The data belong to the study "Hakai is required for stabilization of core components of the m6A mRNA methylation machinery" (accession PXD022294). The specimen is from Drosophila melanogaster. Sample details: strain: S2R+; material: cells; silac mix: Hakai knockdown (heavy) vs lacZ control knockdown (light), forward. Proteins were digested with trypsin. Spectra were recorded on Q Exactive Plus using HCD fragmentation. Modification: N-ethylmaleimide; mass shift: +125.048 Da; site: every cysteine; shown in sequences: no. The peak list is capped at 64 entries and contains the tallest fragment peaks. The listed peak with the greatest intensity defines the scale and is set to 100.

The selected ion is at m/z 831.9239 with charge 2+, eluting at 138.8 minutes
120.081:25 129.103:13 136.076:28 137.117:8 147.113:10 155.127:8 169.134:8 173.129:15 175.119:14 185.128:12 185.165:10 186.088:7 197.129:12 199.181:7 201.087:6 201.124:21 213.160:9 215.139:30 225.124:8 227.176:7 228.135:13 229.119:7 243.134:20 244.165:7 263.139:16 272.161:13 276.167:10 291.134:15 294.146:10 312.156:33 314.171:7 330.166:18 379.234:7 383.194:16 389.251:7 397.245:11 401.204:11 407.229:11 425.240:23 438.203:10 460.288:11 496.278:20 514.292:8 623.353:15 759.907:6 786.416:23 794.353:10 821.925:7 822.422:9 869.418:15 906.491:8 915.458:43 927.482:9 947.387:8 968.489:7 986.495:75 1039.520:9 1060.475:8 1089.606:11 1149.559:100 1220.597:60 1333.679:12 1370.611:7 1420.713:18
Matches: {"ELSLAYAEYYALTR": "99%"}
Mods: none
Formula: C77H115N17O24
Theoretical neutral mass: 1661.8301 Da
Explained intensity: 64%
Bonds covered: 12 of 13
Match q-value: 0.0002
Peak identities: 1149.559 y(9); 986.495 y(8); 1220.597 y(10); 915.458 y(7); 312.156 b(3)-H2O; 215.139 a(2); 136.076 imm. Y; 425.240 b(4)-H2O; 786.416 y(6); 201.124 int LS; 243.134 b(2); 496.278 b(5)-H2O; 1420.713 y(12); 330.166 b(3); 623.353 y(5); 173.129 int LS-CO; 175.119 y(1); 272.161 int SLA; 185.128 int LA; 1333.679 y(11); 460.288 y(4); 276.167 y(2); 225.124 b(2)-H2O; 514.292 b(5); 968.489 y(8)-H2O; 389.251 y(3); 201.087 int AE